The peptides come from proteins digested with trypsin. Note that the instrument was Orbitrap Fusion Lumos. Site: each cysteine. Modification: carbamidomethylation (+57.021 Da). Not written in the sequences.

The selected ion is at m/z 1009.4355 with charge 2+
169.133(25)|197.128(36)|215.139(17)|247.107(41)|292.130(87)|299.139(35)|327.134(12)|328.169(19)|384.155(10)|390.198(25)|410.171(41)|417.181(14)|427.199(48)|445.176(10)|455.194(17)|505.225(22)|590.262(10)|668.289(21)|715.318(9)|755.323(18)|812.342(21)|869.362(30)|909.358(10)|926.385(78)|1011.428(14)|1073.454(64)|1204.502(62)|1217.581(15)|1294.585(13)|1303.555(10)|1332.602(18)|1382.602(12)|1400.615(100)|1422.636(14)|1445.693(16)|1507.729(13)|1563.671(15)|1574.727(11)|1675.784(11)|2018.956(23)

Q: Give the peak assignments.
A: 390.198 y3 +NEK; 505.225 y4 +D; 668.289 y5 +Y; 755.323 y6 +S; 812.342 y7 +G; 869.362 y8 +G; 926.385 y9 +G; 1073.454 y10 +F; 1204.502 y11 +M; 1303.555 y12 +V; 1400.615 y13 +P; 1563.671 y14 +Y; 292.130 b3 +AGY; 455.194 b4 +Y; 909.358 y9-NH3; 1382.602 y13-H2O; 427.199 a4; 169.133 PV-CO internal; 197.128 PV internal; 299.139 YY-CO internal; 327.134 YY internal; 328.169 PVM internal; 384.155 GYY internal

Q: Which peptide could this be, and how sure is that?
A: AGYYYPVMFGGGSYDNEK - 99%